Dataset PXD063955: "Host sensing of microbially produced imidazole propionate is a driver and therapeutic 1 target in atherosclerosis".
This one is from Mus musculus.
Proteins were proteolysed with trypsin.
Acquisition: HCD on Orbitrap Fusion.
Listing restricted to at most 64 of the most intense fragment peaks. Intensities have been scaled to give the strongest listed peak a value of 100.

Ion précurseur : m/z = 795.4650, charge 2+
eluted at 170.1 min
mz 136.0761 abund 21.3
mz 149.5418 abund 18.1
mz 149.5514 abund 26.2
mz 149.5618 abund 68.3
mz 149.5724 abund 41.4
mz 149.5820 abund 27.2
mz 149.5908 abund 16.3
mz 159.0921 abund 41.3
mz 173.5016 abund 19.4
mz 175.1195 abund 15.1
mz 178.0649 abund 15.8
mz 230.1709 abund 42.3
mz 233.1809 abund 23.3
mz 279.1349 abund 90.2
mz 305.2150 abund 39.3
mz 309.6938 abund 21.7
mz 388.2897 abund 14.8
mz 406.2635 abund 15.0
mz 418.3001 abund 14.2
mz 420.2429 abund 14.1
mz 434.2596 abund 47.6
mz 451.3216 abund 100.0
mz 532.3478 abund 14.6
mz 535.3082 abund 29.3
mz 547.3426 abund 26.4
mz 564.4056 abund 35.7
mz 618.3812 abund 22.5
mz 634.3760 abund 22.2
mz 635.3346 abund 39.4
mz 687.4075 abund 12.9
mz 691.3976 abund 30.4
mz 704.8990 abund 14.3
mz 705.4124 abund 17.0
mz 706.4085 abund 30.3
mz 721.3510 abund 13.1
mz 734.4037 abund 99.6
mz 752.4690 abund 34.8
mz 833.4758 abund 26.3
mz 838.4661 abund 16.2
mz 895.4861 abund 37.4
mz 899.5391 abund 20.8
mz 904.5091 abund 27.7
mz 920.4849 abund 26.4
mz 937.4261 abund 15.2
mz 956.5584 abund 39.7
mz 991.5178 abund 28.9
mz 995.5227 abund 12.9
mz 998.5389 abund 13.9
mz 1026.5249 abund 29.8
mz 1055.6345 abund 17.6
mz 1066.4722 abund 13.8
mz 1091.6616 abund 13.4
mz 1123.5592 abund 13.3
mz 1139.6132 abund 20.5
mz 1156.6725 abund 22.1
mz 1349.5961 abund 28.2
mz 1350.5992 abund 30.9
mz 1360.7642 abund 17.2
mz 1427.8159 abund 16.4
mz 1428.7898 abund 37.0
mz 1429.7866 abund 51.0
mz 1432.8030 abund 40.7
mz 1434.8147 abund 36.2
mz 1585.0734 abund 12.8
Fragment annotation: {"451.3216": "y1", "434.2596": "b1", "956.5584": "y6", "305.2150": "tag ion", "895.4861": "b6", "564.4056": "y2", "752.4690": "y4", "691.3976": "b4", "1026.5249": "b7", "535.3082": "b2", "634.3760": "b3", "1156.6725": "y8", "899.5391": "y5", "1139.6132": "b8", "1055.6345": "y7", "838.4661": "b5", "406.2635": "a1", "998.5389": "a7"}
Best candidate: [TMTpro]-ETVGFGMLK[TMTpro]
Confidence: near certain
Formula: C60[13C]14H122N12[15N]4O19S
Calculated monoisotopic mass: 1588.9144 Da
Precursor mass error: +0.7 ppm
Explained intensity: 31%
Backbone bonds with an ion: 8 of 8
Source protein: Ragulator complex protein LAMTOR2 (Lamtor2, Q9JHS3)
Species: Mus musculus
Neutral mass: 1588.915 Da
Order not fixed by the main ion series: none